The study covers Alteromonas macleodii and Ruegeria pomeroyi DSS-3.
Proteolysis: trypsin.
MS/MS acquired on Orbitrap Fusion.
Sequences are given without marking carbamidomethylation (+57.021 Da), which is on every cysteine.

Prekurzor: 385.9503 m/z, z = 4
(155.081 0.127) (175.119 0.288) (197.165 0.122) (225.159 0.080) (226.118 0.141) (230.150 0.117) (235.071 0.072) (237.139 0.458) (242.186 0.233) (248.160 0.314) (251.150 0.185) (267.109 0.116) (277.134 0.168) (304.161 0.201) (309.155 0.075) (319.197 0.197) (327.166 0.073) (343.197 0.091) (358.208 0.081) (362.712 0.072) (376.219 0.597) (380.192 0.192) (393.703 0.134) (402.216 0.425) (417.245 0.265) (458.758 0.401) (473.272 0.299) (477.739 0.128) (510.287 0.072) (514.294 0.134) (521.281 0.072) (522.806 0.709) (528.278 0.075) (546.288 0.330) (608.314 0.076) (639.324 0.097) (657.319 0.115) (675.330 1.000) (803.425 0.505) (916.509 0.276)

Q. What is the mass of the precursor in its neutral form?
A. 1539.772 Da = 4 × (m/z − 1.00728).

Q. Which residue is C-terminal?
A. Lysine, i.e. K.

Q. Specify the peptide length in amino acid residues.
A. 14 amino acid residues.

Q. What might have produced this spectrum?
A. MKLHELSDNPGATK
Certainty: secure, 99%
Competing matches: none

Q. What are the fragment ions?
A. y4 376.219; y5++ 237.139; y2 248.160; y5 473.272; y3 319.197; internal LHE 380.192; internal PGA 226.118; b8++ 477.739; y2-H2O 230.150; b5 639.324; y4-H2O 358.208; internal PGAT 327.166; b4 510.287
Probable second peptide in the scan: LKLKEEIER, charge 3, m/z 386.57; its peaks: y1 175.119; b2 242.186; y2 304.161; y3 417.245; y4 546.288; y5 675.330; y6 803.425; y7 916.509